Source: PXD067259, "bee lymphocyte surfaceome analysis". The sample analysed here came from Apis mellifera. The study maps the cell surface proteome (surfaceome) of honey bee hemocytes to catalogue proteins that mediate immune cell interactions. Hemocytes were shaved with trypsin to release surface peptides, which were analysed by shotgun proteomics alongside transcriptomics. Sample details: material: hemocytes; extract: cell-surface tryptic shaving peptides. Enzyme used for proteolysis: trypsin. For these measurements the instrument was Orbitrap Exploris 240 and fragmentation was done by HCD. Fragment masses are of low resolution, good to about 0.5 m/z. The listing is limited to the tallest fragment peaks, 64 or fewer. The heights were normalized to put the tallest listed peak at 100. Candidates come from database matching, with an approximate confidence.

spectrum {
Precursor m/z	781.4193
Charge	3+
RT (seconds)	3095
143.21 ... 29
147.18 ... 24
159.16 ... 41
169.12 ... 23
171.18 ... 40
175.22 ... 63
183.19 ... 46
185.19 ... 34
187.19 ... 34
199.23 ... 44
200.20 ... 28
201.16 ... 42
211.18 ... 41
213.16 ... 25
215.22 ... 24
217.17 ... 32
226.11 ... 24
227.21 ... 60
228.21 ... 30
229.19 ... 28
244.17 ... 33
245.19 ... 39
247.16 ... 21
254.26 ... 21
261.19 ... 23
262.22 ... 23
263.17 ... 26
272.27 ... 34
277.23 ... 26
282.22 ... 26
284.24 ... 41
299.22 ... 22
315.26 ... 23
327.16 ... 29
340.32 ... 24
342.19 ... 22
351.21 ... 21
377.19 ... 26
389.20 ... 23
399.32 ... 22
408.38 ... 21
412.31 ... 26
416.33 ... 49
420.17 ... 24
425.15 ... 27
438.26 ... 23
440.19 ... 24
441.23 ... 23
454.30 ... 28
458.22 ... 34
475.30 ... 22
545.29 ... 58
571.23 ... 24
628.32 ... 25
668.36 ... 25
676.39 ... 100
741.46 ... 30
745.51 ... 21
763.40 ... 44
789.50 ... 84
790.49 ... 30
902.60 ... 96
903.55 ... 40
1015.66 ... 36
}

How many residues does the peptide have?
The peptide is 21 residues long.

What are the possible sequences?
AVLDNDLPLASSMIILMEQIR, near certain

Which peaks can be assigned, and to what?
175.22: y(1); 416.33: y(3); 545.29: y(4); 676.39: y(5); 789.50: y(6); 902.60: y(7); 1015.66: y(8); 171.18: b(2); 284.24: b(3); 399.32: b(4); 628.32: b(6); 741.46: b(7); 143.21: a(2); 790.49: y(6) isotope; 903.55: y(7) isotope

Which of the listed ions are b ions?
b2, b3, b4, b6 and b7.

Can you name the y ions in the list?
y1, y3, y4, y5, y6, y7 and y8.

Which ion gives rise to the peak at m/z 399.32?
m/z 399.32 is identified as b(4), representing the first 4 residues (AVLD), charge 1+.